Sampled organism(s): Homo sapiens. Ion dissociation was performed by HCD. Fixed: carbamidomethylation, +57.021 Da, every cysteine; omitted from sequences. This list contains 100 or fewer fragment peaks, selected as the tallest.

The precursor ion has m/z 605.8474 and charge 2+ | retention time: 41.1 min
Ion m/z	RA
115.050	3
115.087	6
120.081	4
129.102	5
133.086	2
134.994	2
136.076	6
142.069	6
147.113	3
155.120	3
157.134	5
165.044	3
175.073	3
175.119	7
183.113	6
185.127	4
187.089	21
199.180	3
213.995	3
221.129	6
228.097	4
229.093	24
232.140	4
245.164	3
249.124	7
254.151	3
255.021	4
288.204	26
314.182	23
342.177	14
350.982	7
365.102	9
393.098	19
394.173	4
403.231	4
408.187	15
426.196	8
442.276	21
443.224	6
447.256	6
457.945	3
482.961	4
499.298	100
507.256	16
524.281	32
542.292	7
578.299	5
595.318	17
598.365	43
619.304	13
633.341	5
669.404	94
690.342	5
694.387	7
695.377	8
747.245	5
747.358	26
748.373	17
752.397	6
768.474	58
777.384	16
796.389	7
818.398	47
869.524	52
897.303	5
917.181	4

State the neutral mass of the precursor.
By the relation M = (m/z − 1.00728) × 2, M is 1209.680 Da.

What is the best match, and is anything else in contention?
  GGNLTVAVGPLGR - 99%

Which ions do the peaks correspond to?
115.050 (b2), 175.119 (y1), 229.093 (b3), 232.140 (y2), 254.151 (int(VGP)), 314.182 (a4), 342.177 (b4), 426.196 (b5-NH3), 442.276 (y4), 443.224 (b5), 499.298 (y5), 524.281 (b6-H2O), 542.292 (b6), 595.318 (b7-H2O), 598.365 (y6), 669.404 (y7), 694.387 (b8-H2O), 695.377 (b8-NH3), 752.397 (b9-NH3), 768.474 (y8), 869.524 (y9)

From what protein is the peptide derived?
SH3 domain-containing YSC84-like protein 1 (SH3YL1, Q96HL8), residues 123 to 135.

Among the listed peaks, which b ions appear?
b2, b3, b4, b5 and b6.

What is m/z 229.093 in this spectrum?
That's b3 at m/z 229.093, in other words the first 3 residues (GGN), charge 1+.

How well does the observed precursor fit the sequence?
The computed m/z is 605.8488; the error is therefore -2.2 ppm.